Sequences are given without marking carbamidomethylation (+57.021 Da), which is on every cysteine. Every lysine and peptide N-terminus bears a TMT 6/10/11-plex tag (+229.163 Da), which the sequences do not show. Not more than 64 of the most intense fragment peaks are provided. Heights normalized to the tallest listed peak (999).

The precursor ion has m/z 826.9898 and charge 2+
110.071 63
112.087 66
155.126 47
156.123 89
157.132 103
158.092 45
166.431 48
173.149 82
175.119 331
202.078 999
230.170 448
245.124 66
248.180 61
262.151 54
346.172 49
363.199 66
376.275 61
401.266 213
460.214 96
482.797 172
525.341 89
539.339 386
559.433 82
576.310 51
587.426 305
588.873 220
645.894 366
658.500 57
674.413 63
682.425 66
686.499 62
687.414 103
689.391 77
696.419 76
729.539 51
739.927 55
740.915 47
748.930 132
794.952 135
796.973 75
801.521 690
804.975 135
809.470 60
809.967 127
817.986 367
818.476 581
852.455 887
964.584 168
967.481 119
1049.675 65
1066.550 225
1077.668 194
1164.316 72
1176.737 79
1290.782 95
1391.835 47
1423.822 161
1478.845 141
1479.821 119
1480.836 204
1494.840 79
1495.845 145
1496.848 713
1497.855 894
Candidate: KVDYIVNTSR, probability 99%
Chemical formula: C68[13C]8H127N17[15N]2O21 | Precursor mass error: -0.8 ppm | Backbone bonds with an ion: 9 of 9 | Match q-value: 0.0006 | Precursor neutral mass: 1651.965 Da | Order not fixed by the main ion series: none
Assigned peaks: 112.087 (imm R-NH3) | 158.092 (y1-NH3) | 175.119 (y1) | 230.170 (whole tag) | 245.124 (y2-NH3) | 262.151 (y2) | 346.172 (y3-NH3) | 363.199 (y3) | 460.214 (y4-NH3) | 539.339 (b5(2+)) | 559.433 (a1) | 576.310 (y5) | 587.426 (b1) | 588.873 (b6(2+)) | 645.894 (b7(2+)) | 658.500 (a2) | 686.499 (b2) | 687.414 (b8-H2O(2+)) | 689.391 (y6) | 696.419 (b8(2+)) | 739.927 (b9(2+)) | 801.521 (b3) | 817.986 (prec-H2O(2+)) | 818.476 (prec-NH3(2+)) | 852.455 (y7) | 964.584 (b4) | 967.481 (y8) | 1049.675 (a5) | 1066.550 (y9) | 1077.668 (b5) | 1176.737 (b6) | 1290.782 (b7) | 1391.835 (b8) | 1478.845 (b9)

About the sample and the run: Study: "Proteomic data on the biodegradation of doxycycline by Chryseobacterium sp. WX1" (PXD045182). organism=Chryseobacterium sp. P567. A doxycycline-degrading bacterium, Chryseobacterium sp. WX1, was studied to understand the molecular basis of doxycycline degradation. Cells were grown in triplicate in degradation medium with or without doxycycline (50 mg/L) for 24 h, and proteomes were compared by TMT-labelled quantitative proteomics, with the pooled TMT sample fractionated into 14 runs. Sample details: strain: WX1; material: cells; time: 24 h; medium: doxycycline degradation medium. Proteolysis: trypsin. These are HCD spectra acquired on Orbitrap Exploris 480.